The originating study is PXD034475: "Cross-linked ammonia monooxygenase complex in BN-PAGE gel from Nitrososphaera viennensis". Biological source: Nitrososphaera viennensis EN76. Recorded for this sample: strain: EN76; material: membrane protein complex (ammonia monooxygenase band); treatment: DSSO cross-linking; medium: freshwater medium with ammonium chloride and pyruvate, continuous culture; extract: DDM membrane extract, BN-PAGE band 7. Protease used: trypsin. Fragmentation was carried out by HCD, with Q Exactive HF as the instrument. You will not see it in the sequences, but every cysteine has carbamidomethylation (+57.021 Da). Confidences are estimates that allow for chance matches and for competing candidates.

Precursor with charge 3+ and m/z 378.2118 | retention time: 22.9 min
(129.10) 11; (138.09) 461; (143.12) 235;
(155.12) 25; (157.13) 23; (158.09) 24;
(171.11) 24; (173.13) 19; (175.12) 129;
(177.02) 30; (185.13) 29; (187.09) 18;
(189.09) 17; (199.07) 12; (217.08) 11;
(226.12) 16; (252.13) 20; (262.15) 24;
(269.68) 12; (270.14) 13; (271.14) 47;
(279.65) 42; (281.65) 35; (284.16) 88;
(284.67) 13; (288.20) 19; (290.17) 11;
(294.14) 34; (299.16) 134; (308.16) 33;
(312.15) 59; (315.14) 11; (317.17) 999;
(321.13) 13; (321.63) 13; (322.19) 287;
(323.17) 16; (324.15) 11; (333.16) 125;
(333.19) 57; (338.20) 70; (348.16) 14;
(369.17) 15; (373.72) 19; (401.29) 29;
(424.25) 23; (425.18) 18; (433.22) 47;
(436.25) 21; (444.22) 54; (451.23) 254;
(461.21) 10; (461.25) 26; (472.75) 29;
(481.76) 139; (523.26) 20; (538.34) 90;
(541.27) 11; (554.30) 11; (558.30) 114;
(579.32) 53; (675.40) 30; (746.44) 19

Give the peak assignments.
143.12 = a2 | 158.09 = y1-NH3 | 171.11 = b2 | 175.12 = y1 | 269.68 = y4²⁺ | 288.20 = y2 | 338.20 = y5²⁺ | 373.72 = y6²⁺ | 401.29 = y3 | 424.25 = y7²⁺ | 425.18 = int DTAH | 472.75 = y8-H2O²⁺ | 481.76 = y8²⁺ | 538.34 = y4 | 675.40 = y5 | 746.44 = y6

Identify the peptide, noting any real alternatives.
GIDTAHHLIR (confident, 99%)

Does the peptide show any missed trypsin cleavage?
Missed cleavages: none.

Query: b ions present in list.
b2.

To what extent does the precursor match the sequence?
Compared with the calculated m/z (378.2122), the error amounts to -1.2 ppm.